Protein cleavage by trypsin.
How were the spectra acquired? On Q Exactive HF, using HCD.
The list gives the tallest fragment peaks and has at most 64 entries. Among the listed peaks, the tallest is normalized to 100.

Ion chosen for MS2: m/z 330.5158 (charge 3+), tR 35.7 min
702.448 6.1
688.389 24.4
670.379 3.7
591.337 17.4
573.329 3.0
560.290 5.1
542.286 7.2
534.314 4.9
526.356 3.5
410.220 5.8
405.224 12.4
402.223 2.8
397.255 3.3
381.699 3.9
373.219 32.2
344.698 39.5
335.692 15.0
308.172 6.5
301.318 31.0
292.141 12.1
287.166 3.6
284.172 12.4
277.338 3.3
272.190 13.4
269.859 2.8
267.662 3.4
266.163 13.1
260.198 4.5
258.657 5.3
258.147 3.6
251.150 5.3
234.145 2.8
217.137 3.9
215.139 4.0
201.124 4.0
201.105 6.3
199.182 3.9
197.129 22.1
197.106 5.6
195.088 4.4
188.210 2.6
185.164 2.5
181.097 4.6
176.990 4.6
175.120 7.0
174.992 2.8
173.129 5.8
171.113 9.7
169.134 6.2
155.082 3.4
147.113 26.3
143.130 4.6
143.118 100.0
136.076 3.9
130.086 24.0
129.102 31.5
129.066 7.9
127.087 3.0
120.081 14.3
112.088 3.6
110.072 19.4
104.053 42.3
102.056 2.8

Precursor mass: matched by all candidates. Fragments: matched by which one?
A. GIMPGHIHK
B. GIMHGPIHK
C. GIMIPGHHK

The answer is A. Matched b and y ions: 10 for A, 7 for B and 6 for C.

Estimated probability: 99%
Marked peaks:
104.053,immonium M
110.072,immonium H
127.087,int. PG-CO
129.102,y1-H2O+
130.086,y1-NH3+
143.118,a2+
147.113,y1+
155.082,int. PG
171.113,b2+
195.088,int. GH
251.150,int. HI
266.163,y2-H2O+
267.662,y4++
284.172,y2+
292.141,int. PGH
308.172,int. GHI
344.698,y6++
397.255,y3+
405.224,int. PGHI
410.220,y7++
534.314,y4+
542.286,int. PGHIH
591.337,y5+
688.389,y6+